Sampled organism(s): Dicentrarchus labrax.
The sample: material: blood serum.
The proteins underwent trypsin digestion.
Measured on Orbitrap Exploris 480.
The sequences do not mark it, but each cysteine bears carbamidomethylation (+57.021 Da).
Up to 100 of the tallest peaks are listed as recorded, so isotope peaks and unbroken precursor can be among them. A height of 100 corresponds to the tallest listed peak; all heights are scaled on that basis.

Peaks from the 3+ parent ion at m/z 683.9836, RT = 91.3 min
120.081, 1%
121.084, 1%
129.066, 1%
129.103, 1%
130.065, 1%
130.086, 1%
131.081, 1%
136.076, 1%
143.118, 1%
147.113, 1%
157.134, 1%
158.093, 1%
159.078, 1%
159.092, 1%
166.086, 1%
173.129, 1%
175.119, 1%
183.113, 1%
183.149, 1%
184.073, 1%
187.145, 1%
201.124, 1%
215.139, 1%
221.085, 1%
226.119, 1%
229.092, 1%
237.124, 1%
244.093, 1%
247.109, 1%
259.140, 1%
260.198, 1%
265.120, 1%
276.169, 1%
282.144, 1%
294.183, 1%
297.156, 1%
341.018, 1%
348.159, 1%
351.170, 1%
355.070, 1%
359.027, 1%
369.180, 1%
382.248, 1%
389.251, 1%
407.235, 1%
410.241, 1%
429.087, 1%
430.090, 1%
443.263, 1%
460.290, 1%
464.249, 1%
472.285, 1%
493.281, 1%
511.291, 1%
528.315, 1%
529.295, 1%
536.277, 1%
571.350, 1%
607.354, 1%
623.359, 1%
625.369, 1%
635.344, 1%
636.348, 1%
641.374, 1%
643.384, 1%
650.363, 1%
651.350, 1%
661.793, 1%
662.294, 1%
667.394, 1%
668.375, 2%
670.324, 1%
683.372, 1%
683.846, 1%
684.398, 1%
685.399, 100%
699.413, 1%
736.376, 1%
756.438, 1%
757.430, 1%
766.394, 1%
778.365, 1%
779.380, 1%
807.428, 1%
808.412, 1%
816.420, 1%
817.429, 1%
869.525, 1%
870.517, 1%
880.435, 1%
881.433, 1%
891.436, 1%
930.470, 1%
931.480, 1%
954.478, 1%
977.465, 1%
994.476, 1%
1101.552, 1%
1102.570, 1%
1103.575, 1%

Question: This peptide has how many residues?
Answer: A total of 17 residues.

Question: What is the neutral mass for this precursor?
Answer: 2048.929 Da [(m/z − 1.00728) × 3].

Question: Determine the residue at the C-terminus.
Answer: K, lysine.

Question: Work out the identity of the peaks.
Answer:
m/z 120.081: imm. F
m/z 121.084: imm. F isotope
m/z 129.103: y1-H2O
m/z 130.086: y1-NH3
m/z 147.113: y1
m/z 183.113: b2-CH4SO
m/z 247.109: b2
m/z 260.198: y2
m/z 348.159: b3
m/z 407.235: y3
m/z 536.277: y4
m/z 571.350: y5-CH4SO
m/z 635.344: y5
m/z 636.348: y5 isotope
m/z 766.394: y6
m/z 778.365: b7
m/z 880.435: y7
m/z 881.433: y7 isotope
m/z 930.470: y8-CH4SO
m/z 931.480: y8-CH4SO isotope
m/z 977.465: y8-NH3
m/z 994.476: y8

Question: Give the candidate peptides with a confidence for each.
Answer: VM[+15.9949]TITTDMFNNMVEM[+15.9949]IK
Assignment confidence: 0.99